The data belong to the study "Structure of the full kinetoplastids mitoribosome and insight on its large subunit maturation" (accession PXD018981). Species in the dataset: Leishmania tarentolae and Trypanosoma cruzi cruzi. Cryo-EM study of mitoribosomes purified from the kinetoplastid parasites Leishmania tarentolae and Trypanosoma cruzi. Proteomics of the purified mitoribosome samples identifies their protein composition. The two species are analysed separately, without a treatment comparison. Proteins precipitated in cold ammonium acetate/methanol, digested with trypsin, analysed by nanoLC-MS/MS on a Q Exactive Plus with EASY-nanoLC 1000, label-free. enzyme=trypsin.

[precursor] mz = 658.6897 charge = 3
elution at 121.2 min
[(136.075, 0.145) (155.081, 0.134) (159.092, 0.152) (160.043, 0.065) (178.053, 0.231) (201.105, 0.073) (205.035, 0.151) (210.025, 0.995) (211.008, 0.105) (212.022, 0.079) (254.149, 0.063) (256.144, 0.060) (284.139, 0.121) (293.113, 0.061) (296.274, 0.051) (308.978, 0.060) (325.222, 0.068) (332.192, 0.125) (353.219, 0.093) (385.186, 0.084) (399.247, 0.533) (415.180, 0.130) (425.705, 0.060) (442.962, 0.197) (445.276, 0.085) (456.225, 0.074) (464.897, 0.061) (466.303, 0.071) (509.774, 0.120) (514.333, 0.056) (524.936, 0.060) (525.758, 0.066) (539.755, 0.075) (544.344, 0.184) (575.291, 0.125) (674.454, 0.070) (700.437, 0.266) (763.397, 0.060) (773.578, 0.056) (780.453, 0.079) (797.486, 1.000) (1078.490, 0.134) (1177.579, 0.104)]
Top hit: MPWTAAKEYVPGVVLNAK
Estimated confidence: 90%
Molecular formula: C92H144N22O24S | Cleavages seen: 7 of 17 | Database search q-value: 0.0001 | Observed mass: 1973.047 Da | Stretches of unproven order: M1-W3, T4-Y9, G12-V13, N16-K18
Peaks accounted for:
136.075,imm(Y)
155.081,int PG
159.092,imm(W)
201.105,a2
254.149,int VPG
256.144,int PW-CO
284.139,int PW
293.113,int EY
332.192,y3
353.219,int VPGV
385.186,b7-NH3^2
399.247,y8^2
415.180,b3
445.276,y4
456.225,int PWTA
466.303,int PGVVL
539.755,b9^2
544.344,y5
700.437,y7
780.453,y15^2
797.486,y8
1078.490,b9
1177.579,b10